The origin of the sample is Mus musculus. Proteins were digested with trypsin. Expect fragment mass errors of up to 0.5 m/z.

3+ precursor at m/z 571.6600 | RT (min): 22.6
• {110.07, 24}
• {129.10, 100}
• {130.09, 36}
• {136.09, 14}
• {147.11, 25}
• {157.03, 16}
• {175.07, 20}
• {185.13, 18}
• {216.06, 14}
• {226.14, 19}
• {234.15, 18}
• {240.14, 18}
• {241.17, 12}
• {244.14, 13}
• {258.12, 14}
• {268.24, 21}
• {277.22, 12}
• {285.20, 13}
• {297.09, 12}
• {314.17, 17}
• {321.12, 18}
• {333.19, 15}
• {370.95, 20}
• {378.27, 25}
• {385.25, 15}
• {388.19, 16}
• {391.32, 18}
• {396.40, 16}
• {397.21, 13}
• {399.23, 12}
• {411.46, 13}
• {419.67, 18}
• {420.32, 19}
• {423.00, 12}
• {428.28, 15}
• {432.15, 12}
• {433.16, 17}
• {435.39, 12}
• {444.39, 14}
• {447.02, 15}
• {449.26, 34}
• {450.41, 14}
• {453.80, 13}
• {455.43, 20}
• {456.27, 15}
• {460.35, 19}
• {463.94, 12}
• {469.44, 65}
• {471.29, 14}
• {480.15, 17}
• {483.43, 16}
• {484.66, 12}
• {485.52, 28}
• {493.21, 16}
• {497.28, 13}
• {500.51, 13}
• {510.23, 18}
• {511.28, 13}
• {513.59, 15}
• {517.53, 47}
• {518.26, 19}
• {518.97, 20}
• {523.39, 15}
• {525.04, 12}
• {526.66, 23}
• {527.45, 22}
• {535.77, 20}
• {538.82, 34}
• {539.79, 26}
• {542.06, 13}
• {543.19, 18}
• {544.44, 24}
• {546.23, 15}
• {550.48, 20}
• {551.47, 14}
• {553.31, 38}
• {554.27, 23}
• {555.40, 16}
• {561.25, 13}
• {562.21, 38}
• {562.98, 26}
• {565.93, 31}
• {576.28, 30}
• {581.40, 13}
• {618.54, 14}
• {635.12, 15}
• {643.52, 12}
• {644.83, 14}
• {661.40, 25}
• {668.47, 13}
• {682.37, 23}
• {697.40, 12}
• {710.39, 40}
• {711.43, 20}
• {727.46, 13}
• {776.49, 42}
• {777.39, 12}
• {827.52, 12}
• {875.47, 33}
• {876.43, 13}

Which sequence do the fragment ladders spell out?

The 3+ precursor at m/z 571.6600 corresponds to a neutral mass of 1711.958 Da.

The y ladder begins at 19.018 (water plus a proton) and is read from the C-terminus:
y1 147.11: +128.09 = K/Q
y2 234.15: +87.04 = S
y3 321.12: +86.97 = S
y4 378.27: +57.15 = G
y5 449.26: +70.99 = A
y6 562.21: +112.95 = L/I
y7 661.40: +99.19 = V
y8 776.49: +115.09 = D
y9 875.47: +98.98 = V
Taking the last y ion from MH+ leaves 837.50 = a gap, not read here

b ladder, starting at 1.007 for a proton, read from the N-terminus:
b2 285.20: +284.19 = a gap (could be F + H, or H + M(+15.99), or K/Q + R, in either order)
b4 510.23: +225.03 = a gap (could be K/Q + P, in either order)
b5 581.40: +71.17 = A
b6 710.39: +128.99 = E

The complement of y 875.47 lies 128.11 from b 710.39: K/Q

Combined: [284.19 Da][225.03 Da]AE(K/Q)VDVLAGSS(K/Q). These steps give only the mass of each gap. Mass does not tell L from I, so L stands for either.

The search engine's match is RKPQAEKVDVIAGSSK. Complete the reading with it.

RK weighs 284.196, for the gap of 284.19.
PQ weighs 225.111, for the gap of 225.03.
Its calculated mass is 1711.958 Da, and the precursor gives 1711.958.

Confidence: 99%
Marked peaks:
129.10 a1 or y1-H2O
147.11 y1
234.15 y2
285.20 b2
321.12 y3
378.27 y4
449.26 y5
450.41 y5 M+1
469.44 b8++
510.23 b4
562.21 y6
565.93 precursor-H2O+++
576.28 b10++
581.40 b5
661.40 y7
668.47 b12++
710.39 b6
711.43 b6 M+1
776.49 y8
777.39 y8 M+1
875.47 y9
876.43 y9 M+1